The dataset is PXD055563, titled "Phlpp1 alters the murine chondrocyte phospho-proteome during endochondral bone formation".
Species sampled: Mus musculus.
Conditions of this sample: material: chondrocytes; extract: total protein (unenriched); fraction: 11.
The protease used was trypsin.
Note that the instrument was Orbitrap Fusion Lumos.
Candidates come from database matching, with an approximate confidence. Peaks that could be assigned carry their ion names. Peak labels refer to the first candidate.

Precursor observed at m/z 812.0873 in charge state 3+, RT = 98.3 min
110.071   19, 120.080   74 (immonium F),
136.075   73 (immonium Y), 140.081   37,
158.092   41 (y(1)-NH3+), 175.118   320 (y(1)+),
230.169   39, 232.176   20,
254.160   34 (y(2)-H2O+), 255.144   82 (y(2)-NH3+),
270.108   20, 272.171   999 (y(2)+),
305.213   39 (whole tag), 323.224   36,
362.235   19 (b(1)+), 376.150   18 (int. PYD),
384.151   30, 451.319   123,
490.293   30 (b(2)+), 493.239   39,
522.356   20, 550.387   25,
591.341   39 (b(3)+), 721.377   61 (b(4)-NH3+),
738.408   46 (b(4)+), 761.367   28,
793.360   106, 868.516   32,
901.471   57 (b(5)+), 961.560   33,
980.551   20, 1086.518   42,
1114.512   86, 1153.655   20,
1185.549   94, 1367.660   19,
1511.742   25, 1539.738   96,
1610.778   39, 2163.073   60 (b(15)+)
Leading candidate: (+304.21)-GQTFYIQIDFNRPYDPR, probability 90%
PTMs: a TMTpro tag on the N-terminus | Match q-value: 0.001 | Protein match: Coagulation factor XIII A chain (F13a1, Q8BH61) | Position in protein: 80-96 | Measured neutral mass: 2433.240 Da | Order not shown by the fragments: I6-D15